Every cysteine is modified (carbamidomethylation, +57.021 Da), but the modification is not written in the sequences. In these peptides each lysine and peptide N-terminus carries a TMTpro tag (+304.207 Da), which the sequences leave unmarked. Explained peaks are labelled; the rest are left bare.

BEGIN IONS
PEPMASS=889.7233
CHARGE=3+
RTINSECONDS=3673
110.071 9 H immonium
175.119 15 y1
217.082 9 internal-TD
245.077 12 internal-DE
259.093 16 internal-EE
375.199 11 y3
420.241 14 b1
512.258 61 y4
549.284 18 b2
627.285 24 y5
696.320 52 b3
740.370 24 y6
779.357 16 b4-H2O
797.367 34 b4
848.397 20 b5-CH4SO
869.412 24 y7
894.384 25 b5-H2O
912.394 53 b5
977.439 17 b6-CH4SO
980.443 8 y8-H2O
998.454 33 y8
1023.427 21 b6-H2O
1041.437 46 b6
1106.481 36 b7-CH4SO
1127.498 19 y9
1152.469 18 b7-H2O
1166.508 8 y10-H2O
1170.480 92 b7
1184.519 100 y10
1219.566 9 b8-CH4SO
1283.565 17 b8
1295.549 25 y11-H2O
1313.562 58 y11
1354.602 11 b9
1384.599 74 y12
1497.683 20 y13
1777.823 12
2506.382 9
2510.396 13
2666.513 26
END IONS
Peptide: DEM(+15.99)TDEELAEGEEEIDHAER (0.99)
PTMs: oxidation on M3; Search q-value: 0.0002

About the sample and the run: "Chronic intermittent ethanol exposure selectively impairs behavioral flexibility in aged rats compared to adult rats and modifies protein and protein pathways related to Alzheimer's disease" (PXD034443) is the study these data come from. Origin (species): Rattus norvegicus. Sample conditions: material: hippocampus; time: young adult (8 weeks old at start); tmt mix: ethanol gavage and water gavage rats; fraction: 10. Enzymatic digestion was performed using trypsin. The peptides were measured on Q Exactive HF.